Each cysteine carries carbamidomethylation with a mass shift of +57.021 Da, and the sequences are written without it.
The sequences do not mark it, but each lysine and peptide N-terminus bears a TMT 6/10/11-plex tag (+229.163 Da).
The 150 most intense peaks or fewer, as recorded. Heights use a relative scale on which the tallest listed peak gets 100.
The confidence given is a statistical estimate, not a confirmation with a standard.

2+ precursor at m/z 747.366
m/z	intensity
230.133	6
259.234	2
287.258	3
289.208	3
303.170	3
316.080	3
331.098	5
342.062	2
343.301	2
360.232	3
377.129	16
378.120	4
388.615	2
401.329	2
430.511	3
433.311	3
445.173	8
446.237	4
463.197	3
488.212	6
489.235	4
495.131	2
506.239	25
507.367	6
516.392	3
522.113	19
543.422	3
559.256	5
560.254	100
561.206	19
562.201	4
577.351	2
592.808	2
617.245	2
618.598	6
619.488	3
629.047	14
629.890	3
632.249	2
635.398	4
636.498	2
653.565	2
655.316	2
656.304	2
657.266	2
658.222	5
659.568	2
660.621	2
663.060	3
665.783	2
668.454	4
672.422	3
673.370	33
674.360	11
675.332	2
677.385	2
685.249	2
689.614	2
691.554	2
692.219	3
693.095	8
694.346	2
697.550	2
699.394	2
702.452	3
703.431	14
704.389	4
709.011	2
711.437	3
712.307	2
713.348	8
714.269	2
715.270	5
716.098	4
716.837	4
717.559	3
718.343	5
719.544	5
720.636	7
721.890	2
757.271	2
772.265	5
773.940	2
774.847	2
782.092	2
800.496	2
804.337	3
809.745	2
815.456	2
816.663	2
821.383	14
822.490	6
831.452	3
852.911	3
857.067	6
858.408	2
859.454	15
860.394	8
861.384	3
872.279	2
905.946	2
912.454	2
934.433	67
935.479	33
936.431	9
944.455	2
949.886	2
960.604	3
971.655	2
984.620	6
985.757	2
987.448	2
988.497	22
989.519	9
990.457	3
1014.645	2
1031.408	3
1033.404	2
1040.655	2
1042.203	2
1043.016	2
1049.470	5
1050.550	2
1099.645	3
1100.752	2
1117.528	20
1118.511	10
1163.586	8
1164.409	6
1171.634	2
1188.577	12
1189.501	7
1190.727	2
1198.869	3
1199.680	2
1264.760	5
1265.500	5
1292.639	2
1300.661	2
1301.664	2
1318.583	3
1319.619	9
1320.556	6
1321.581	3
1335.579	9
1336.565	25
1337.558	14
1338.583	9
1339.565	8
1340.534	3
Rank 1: TNDIWEEAMR
Certainty: very high, 99%
Formula: C61[13C]4H101N16[15N]O21S
Share of listed intensity explained: 24%
Observed mass: 1492.717 Da
Order taken from the database: T1-N2
Identified fragments:
y7: 934.433
b4: 673.370
y4: 506.239
b6: 988.497
b7: 1117.528
b5: 859.454
b8: 1188.577
b9: 1319.619
internal WEE: 445.173
y8: 1049.470
a5: 831.452
y6-NH3: 804.337

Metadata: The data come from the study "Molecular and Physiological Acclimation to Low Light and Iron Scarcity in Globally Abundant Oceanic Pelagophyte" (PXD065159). The sample was obtained from Pelagomonas calceolata. Conditions of this sample: strain: CCMP1756; material: cells; medium: Aquil synthetic seawater; mixed conditions: iron replete, deplete and resupply at high and low light, day and night, plus pooled reference; fraction: 4. For digestion, trypsin was used. Run on LTQ Orbitrap Velos, fragmented with CID.